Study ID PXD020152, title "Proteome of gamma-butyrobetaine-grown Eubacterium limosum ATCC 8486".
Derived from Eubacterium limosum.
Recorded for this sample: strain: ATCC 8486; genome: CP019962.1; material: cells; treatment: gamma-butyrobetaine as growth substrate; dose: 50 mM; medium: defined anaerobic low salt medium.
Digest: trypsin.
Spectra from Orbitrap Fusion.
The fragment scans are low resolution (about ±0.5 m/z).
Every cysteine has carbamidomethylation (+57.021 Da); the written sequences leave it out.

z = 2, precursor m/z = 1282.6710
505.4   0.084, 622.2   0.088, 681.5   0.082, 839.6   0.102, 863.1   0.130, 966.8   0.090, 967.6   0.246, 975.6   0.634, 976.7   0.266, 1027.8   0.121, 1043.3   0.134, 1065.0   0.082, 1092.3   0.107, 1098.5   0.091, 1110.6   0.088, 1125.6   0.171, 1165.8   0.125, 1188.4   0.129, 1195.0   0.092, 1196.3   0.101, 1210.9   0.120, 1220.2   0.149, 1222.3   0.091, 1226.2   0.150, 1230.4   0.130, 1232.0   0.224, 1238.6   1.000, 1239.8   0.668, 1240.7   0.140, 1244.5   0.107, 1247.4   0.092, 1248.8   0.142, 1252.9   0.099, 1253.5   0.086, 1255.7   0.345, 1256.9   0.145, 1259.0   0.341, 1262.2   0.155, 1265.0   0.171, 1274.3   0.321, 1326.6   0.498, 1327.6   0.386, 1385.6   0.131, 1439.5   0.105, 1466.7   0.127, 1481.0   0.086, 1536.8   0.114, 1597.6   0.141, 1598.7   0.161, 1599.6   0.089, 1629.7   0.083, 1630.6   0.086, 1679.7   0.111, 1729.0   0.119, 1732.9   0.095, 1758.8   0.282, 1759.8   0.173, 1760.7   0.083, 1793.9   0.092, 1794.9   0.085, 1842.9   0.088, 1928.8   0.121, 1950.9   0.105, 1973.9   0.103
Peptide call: VLSTVDRPVGTLPMYETLSSAEAK (0.90)
PTMs: none; Molecular formula: C112H186N28O38S; Monoisotopic mass: 2563.3204 Da; Precursor mass error: +2.8 ppm; Bond coverage: 9 of 23; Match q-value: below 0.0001; Organism: Eubacterium limosum
Interpreted peaks:
y5	505.4
y10	1098.5
y12	1326.6
y13	1439.5
y15	1597.6
y17	1793.9
y18 2+	975.6
b9	967.6
b11	1125.6
b12	1238.6
b14	1466.7
b15	1629.7
b16	1758.8
y16-NH3	1679.7
b17-NH3	1842.9
b12 13C	1239.8
y12 13C	1327.6
y15 13C	1598.7
b15 13C	1630.6
b16 13C	1759.8
y17 13C	1794.9